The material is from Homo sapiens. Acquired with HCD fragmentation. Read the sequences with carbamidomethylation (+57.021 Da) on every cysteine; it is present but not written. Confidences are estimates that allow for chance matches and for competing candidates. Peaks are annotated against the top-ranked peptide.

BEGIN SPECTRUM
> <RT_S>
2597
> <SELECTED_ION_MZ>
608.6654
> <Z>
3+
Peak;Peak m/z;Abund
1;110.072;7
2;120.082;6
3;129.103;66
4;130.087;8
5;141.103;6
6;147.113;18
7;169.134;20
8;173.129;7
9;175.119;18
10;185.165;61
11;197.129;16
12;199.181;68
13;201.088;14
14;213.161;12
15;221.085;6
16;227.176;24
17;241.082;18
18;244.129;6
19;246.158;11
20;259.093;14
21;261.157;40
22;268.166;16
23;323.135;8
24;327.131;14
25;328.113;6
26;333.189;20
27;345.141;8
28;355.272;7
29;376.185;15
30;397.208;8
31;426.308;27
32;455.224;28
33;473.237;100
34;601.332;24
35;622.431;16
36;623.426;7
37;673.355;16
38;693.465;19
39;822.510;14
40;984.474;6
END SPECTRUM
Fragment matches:
147.113  y1
261.157  y2
376.185  y3
473.237  y4
673.355  y6
355.272  b3
426.308  b4
622.431  b6
693.465  b7
822.510  b8
129.103  y1-18
130.087  y1-17
244.129  y2-17
455.224  y4-18
984.474  y9-18
169.134  b3-18^2+
268.166  internal APV
327.131  internal PN[Deamidated]N
397.208  internal PVAE
Best match: KLIAPVAEEEATVPN[Deamidated]NK (confidence 0.98)
PTMs: deamidation on N15
Molecular formula: C80H134N20O28
Error: +3.7 ppm
Protein: L-lactate dehydrogenase B chain (LDHB, P07195)
Order not fixed by the main ion series: K1-I3, P5-V6, E9-A11, T12-V13